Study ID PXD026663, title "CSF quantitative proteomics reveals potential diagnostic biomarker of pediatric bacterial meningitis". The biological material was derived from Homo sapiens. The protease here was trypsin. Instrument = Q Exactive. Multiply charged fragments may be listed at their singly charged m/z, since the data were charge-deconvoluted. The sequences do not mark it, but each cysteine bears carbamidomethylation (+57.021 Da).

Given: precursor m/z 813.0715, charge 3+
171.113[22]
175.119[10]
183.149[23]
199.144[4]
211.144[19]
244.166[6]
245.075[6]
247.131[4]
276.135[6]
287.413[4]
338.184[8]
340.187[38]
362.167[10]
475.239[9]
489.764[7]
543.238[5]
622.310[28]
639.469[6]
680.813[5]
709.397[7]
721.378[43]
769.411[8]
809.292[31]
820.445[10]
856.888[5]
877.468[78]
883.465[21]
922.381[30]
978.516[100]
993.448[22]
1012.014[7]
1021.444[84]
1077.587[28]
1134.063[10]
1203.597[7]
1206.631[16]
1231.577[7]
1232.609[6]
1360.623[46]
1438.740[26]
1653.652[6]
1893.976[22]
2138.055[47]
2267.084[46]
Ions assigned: y1 +R (175.119), y2 +Y (338.184), y3 +H (475.239), y4 +F (622.310), y5 +V (721.378), y6 +V (820.445), y7 +G (877.468), y8 +T (978.516), y8²⁺ (489.764), y9 +V (1077.587), y10 +E (1206.631), y15²⁺ (883.465), y16 +Q (1893.976), y17²⁺ +E (1012.014), y18 +D (2138.055), y19 +E (2267.084), y19²⁺ (1134.063), b2 +GI (171.113), b7 (809.292), b8 +L (922.381), b9 +V (1021.444), b11 +PL (1231.577), b12 +E (1360.623), a9 (993.448), internal PL-CO (183.149), internal VV (199.144), internal PL (211.144), internal ED (245.075), internal PLE (340.187)
Top candidate: GIEDEQDLVPLEVTGVVFHYR + a sodium ion in place of a proton (+21.982 Da) (site open) (0.90)
Protein match: Neurocan core protein (NCAN, O14594)
Taxon: Homo sapiens
Neutral mass: 2436.193 Da